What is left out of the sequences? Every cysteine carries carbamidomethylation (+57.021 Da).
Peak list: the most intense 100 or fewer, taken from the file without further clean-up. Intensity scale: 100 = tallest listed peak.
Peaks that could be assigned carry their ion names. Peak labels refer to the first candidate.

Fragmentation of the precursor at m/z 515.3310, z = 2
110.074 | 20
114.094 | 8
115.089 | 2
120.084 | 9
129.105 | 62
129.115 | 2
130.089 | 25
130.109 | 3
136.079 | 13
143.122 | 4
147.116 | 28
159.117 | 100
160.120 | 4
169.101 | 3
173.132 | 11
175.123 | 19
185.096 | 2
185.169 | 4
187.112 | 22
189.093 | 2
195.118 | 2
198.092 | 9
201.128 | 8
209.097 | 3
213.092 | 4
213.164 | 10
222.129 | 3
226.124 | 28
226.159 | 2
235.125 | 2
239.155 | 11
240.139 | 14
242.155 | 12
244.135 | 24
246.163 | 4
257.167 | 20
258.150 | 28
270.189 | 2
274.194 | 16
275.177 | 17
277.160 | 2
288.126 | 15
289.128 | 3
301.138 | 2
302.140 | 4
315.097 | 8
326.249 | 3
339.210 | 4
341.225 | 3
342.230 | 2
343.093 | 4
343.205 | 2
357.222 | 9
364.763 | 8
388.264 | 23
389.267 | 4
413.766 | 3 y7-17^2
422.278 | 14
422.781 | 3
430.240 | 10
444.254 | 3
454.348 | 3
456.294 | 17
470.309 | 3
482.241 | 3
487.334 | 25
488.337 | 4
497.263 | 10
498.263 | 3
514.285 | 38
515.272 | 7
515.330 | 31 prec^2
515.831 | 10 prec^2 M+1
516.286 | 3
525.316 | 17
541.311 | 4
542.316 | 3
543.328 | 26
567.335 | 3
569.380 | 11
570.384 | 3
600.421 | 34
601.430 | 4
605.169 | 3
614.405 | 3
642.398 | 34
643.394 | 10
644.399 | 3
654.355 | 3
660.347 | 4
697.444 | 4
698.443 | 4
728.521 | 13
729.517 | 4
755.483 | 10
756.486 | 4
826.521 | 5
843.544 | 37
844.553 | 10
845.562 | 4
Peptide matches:
  WN[+0.9840]KIVLKK	45%
  WNKIVLKK picked at isotope +1	10%
The extra dalton could be deamidation or an isotope peak.
Measured neutral mass: 1028.647 Da

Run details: In terms of species, the sample is from Homo sapiens. Cleavage enzyme: trypsin. Peptide fragmentation: HCD.